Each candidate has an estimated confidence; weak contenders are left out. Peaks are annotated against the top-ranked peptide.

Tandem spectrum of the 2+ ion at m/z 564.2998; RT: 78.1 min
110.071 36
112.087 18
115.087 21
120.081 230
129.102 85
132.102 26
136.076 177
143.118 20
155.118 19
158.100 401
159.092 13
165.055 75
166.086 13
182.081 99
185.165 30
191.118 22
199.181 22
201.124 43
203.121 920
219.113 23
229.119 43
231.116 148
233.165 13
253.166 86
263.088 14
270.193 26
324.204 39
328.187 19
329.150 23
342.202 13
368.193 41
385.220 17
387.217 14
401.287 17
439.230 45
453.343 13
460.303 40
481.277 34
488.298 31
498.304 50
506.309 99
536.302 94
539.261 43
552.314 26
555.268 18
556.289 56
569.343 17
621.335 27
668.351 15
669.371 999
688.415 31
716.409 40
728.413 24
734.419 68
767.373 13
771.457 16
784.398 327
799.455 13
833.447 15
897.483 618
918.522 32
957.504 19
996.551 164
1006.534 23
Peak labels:
| m/z | ion |
|---|---|
| 182.081 | y1 +Y |
| 329.150 | y2 +F |
| 556.289 | y4 +RA |
| 669.371 | y5 +L |
| 784.398 | y6 +D |
| 897.483 | y7 +L |
| 996.551 | y8 +V |
| 231.116 | b2 +MV |
| 728.413 | b6 |
| 799.455 | b7 +A |
| 539.261 | y4-NH3 |
| 767.373 | y6-NH3 |
| 203.121 | a2 |
| 771.457 | a7 |
| 191.118 | int. AF-CO |
| 201.124 | int. LD-CO |
| 219.113 | int. AF |
| 229.119 | int. LD |
| 270.193 | int. LR |
| 328.187 | int. VLD |
| 342.202 | int. LDL |
| 385.220 | int. DLR |
| 488.298 | int. LRAF |
| 498.304 | int. LDLR |
| 112.087 | immonium R-NH3 |
| 120.081 | immonium F |
| 136.076 | immonium Y |
Peptide: MVLDLRAFY
Confidence: 99%
Also possible: nothing close
Modified residues: none | Elemental formula: C53H82N12O13S | Precursor mass error: +0.5 ppm | Intensity explained: 72% | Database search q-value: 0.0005 | Source protein: Proteasome activator complex subunit 2 (PSME2, Q9UL46) | Position in protein: 205-213 | Protein's organism: Homo sapiens | Neutral mass: 1126.585 Da | Stretches of unproven order: none

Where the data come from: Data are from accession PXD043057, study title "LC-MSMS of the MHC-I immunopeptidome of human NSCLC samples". The sample under study is from Homo sapiens. Recorded for this sample: material: lung tumor tissue; clinical group: non-small cell lung carcinoma; extract: MHC class I immunoprecipitation (W6/32), eluted peptides. Data were acquired on peptides that had not been treated with a protease. Mass spectrometer: orbitrap.